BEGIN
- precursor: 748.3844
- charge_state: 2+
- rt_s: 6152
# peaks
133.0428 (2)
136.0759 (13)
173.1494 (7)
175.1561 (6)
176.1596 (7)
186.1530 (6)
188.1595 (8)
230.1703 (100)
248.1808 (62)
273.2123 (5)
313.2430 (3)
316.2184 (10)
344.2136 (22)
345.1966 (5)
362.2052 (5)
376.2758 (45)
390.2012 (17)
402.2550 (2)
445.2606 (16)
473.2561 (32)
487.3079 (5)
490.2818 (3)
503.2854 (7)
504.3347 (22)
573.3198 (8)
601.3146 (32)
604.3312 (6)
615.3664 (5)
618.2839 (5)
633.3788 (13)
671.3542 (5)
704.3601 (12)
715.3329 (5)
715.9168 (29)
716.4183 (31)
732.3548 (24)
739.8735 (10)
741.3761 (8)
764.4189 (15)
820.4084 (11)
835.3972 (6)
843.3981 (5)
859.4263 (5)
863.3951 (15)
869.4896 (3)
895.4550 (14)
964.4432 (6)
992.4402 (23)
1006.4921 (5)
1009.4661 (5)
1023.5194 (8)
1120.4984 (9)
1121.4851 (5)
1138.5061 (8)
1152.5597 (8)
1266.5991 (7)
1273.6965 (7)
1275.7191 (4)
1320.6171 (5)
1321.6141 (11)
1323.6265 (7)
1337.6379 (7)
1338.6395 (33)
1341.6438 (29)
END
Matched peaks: 230.1703 tag ion, 316.2184 a1, 344.2136 b1, 376.2758 y1, 445.2606 a2, 473.2561 b2, 487.3079 y2-NH3, 504.3347 y2, 573.3198 a3, 601.3146 b3, 615.3664 y3-H2O, 633.3788 y3, 704.3601 a4, 715.3329 b4-NH3, 732.3548 b4, 739.8735 p-NH3 2+, 764.4189 y4, 835.3972 a5, 863.3951 b5, 895.4550 y5, 964.4432 a6, 992.4402 b6, 1006.4921 y6-NH3, 1023.5194 y6, 1120.4984 b7, 1152.5597 y7
Leading candidate: [+229.1629]-NEQMMEQK[+229.1629] - 99%
Elemental formula: C56[13C]8H108N14[15N]2O20S2
Matched intensity: 55%
Bond coverage: 7 of 7
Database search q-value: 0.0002
Source protein: Guanylate-binding protein 1 (GBP1, P32455)
Residues: 513-520
Precursor neutral mass: 1494.754 Da
Residues whose order the peaks leave open: none

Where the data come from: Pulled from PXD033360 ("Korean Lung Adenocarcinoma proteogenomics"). The sample derives from Homo sapiens. Conditions of this sample: material: lung tissue; clinical group: never-smoker lung adenocarcinoma without EGFR or ALK alteration; extract: tryptic peptides, high-pH reversed-phase fraction, global proteome; fraction: 1. Proteolysis: trypsin. Run on Q Exactive, fragmented with HCD.